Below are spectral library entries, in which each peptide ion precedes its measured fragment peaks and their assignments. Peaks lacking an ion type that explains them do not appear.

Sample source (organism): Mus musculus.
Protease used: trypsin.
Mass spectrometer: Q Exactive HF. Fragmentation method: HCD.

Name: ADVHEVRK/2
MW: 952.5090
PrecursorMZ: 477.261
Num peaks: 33
110.072 39 immonium H
129.102 15 y1-H2O
130.087 5 y1-NH3
147.113 7 y1
159.076 4 a2
187.071 15 b2
209.140 5 internal-VH-CO
237.135 13 internal-VH
286.140 2 b3
303.215 6 y2
325.691 6 y5-H2O++
326.184 4 y5-NH3++
334.696 100 y5++
366.177 2 internal-VHE
375.225 2 y6-H2O++
375.717 2 y6-NH3++
384.230 67 y6++
385.217 2 internal-EVR
395.202 12 b7-H2O++
402.284 20 y3
404.208 12 b7++
423.201 9 b4
441.745 20 y7++
468.260 10 parent-H2O++
468.752 10 parent-NH3++
513.316 6 y4-H2O
522.279 2 internal-HEVR
524.250 2 a5
531.326 57 y4
552.242 9 b5
668.385 48 y5
767.448 10 y6
882.472 1 y7
Confidence: 99%

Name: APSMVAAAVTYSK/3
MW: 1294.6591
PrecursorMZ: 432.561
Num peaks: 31
104.053 12 immonium M
129.102 94 y1-H2O
130.086 62 y1-NH3
136.076 52 immonium Y
141.102 9 a2
147.113 100 y1
169.098 11 b2
216.135 11 y2-H2O
234.145 61 y2
238.120 4 b3-H2O
256.130 10 b3
298.122 14 internal-PSM-H2O
316.134 18 internal-PSM
387.168 10 b4
397.208 38 y3
415.198 20 internal-PSMV
458.245 13 a5
468.228 4 b5-H2O
486.238 34 b5
498.256 87 y4
539.269 5 b6-H2O
557.276 31 b6
579.318 4 y5-H2O
597.326 37 y5
600.315 5 a7
610.304 5 b7-H2O
628.309 26 b7
668.372 40 y6
699.354 11 b8
739.399 13 y7
810.431 5 y8
Confidence: 99%

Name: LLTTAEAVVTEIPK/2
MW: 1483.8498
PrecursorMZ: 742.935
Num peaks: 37
102.055 18 immonium E
129.103 60 y1-H2O
130.087 38 y1-NH3
143.118 6 internal-AV-CO
147.113 63 y1
155.082 7 internal-TA-H2O
171.113 6 internal-AV
173.093 7 internal-TA
173.128 6 internal-VT-CO
175.107 7 internal-TT-CO
183.112 5 internal-VT-H2O
185.092 18 internal-TT-H2O
187.144 6 internal-LT-CO
197.130 6 internal-LT-H2O
199.181 100 a2
201.087 7 internal-AE
201.123 15 internal-VT
203.103 6 internal-TT
215.139 6 internal-LT
227.175 77 b2
243.134 6 internal-EI
244.166 81 y2
300.157 5 internal-EAV
310.213 8 b3-H2O
328.224 7 b3
357.250 13 y3
403.182 5 internal-TTAE
411.262 8 b4-H2O
429.235 6 internal-VVTE
587.339 21 y5
686.413 31 y6
785.486 24 y7
856.527 31 y8
985.560 45 y9
1056.599 43 y10
1157.647 27 y11
1258.693 40 y12
Confidence: 99%